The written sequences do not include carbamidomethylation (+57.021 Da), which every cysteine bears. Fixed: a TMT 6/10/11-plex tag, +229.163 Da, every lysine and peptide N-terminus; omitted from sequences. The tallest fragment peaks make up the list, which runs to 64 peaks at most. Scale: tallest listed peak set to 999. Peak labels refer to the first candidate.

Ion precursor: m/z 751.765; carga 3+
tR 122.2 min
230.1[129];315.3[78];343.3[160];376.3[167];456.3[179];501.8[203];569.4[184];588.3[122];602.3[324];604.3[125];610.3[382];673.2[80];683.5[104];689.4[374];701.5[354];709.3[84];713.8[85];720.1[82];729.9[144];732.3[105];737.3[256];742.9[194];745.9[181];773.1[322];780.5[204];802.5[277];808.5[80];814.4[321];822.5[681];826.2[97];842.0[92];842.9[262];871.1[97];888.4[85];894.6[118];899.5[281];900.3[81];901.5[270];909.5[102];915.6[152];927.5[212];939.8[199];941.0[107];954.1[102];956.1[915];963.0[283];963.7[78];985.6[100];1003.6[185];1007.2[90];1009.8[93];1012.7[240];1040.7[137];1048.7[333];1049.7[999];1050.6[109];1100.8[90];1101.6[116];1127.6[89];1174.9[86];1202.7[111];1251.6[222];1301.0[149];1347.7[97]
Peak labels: 956.1 is y17^2+, 822.5 is b12^2+, 610.3 is y6, 773.1 is b11^2+, 963.0 is b15^2+, 899.5 is y16^2+, 842.9 is y15^2+, 737.3 is b10^2+, 1251.6 is y12, 927.5 is b14^2+, 780.5 is y8, 501.8 is b6^2+, 569.4 is b3, 745.9 is precursor-H2O^3+, 456.3 is b2, 343.3 is b1, 732.3 is b4, 954.1 is b15-H2O^2+, 909.5 is y9, 985.6 is b6-NH3, 871.1 is b13^2+, 709.3 is y7, 673.2 is b9^2+, 315.3 is a1
First choice: ILIYNRPNMEAVPLAPGR [99%]
Chemical formula: C99[13C]4H170N27[15N]O26S | Calculated monoisotopic mass: 2252.2666 Da | Protein's organism: Homo sapiens | Observed mass: 2252.273 Da

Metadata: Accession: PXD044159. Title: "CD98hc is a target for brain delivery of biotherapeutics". organism=Homo sapiens. enzyme=trypsin. Fragmentation was carried out by CID, with Orbitrap Fusion as the instrument. Fragments were measured at unit resolution, so match them within 0.5 m/z.